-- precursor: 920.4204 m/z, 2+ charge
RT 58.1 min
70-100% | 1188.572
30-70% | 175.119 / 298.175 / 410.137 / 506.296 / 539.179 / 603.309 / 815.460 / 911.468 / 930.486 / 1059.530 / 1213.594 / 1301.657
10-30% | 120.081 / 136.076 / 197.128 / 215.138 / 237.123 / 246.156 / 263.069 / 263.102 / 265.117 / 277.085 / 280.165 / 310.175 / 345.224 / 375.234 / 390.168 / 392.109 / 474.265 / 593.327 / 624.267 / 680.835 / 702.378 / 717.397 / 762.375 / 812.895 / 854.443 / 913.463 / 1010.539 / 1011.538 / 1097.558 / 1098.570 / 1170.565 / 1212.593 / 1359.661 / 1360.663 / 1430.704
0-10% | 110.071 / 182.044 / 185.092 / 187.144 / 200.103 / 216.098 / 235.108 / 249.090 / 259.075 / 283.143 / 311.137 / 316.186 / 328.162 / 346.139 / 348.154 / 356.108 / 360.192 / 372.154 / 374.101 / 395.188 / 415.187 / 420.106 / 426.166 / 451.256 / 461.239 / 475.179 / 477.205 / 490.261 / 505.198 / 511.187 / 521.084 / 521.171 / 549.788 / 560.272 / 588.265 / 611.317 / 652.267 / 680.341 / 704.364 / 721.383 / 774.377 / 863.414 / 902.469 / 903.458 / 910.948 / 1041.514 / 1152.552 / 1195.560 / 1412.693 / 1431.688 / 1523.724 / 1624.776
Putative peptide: FDM[Oxidation]EIEEDLVEEVAR (very strong)
Mods: oxidation on M3; Mass error: +1.0 ppm; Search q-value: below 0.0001; Measured neutral mass: 1838.826 Da; Residues whose order the peaks leave open: F1-D2
Fragment matches: 175.119 y1 | 246.156 y2 | 345.224 y3 | 474.265 y4 | 603.309 y5 | 702.378 y6 | 815.460 y7 | 930.486 y8 | 1059.530 y9 | 1188.572 y10 | 1301.657 y11 | 1430.704 y12 | 263.102 b2 | 410.137 b3 | 539.179 b4 | 652.267 b5 | 913.463 y8-NH3 | 1041.514 y9-H2O | 1170.565 y10-H2O | 1412.693 y12-H2O | 346.139 b3-CH4SO | 475.179 b4-CH4SO | 521.171 b4-H2O | 588.265 b5-CH4SO | 235.108 a2 | 511.187 a4 | 624.267 a5 | 374.101 internal DM[Oxidation]E-H2O | 390.168 internal M[Oxidation]EI | 392.109 internal DM[Oxidation]E | 505.198 internal DM[Oxidation]EI | 120.081 imm(F)

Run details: The sample was digested using trypsin. Tandem mass spectra were obtained on Q Exactive by means of HCD fragmentation.